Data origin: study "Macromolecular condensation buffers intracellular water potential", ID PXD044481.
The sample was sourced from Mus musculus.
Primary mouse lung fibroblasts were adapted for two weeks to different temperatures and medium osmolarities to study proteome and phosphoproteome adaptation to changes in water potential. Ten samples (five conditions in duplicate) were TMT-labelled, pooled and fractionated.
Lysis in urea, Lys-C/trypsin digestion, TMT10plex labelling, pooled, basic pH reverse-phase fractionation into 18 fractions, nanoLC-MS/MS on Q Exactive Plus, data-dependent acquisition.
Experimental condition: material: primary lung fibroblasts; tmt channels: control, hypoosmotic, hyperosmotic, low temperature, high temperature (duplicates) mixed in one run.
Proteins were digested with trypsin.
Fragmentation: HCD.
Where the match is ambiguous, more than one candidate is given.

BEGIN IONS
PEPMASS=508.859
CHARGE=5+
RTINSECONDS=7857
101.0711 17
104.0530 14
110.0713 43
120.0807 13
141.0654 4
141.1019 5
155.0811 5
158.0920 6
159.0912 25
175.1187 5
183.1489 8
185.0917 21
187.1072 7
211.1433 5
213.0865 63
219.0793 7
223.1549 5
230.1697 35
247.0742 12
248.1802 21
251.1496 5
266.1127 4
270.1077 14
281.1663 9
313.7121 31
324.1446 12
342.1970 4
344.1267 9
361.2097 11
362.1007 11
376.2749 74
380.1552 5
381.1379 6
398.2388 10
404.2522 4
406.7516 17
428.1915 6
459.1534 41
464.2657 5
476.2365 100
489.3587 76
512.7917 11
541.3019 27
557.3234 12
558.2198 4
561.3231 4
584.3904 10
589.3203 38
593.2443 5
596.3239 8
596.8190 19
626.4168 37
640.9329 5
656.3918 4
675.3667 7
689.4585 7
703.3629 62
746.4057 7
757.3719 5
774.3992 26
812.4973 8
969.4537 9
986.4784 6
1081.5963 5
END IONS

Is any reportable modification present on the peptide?
Yes, the following: a TMT 6/10/11-plex tag on the N-terminus and a TMT 6/10/11-plex tag on K18.

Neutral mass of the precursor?
2539.259 Da, i.e. (m/z − 1.00728) × 5.

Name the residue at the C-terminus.
Residue: lysine (K).

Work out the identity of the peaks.
376.2749 is y1, 489.3587 is y2, 626.4168 is y3, 313.7121 is y3^2, 812.4973 is y4, 406.7516 is y4^2, 464.2657 is y5^2, 512.7917 is y6^2, 342.1970 is y6^3, 1081.5963 is y7, 541.3019 is y7^2, 361.2097 is b1, 476.2365 is b2, 589.3203 is b3, 703.3629 is b4, 774.3992 is b5, 986.4784 is b7, 398.2388 is y4-NH3^2, 596.3239 is y8-H2O^2, 596.8190 is y8-NH3^2, 757.3719 is b5-NH3, 969.4537 is b7-NH3, 561.3231 is a3, 675.3667 is a4, 746.4057 is a5, 155.0811 is int. GP, 185.0917 is int. PD-CO, 213.0865 is int. PD, 219.0793 is int. DM-CO, 223.1549 is int. HL-CO, 247.0742 is int. DM, 251.1496 is int. HL, 270.1077 is int. GPD, 324.1446 is int. WH, 344.1267 is int. PDM, 362.1007 is int. DMD, 459.1534 is int. PDMD, 558.2198 is int. PDMDV, 101.0711 is immonium Q, 104.0530 is immonium M, 110.0713 is immonium H, 159.0912 is immonium W, 230.1697 is intact tag

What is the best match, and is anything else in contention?
(+229.16)-MDINAPDMDVQGPDWHLK(+229.16) [almost certain]

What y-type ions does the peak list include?
y1, y2, y3, y4, y5, y6 and y7.

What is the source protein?
AHNAK nucleoprotein (Ahnak, E9Q616), residues 1359 to 1376.

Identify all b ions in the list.
b1, b2, b3, b4, b5 and b7.

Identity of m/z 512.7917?
The ion y6^2 gives the peak at m/z 512.7917; it corresponds to the last 6 residues (PDWHLK), charge 2+.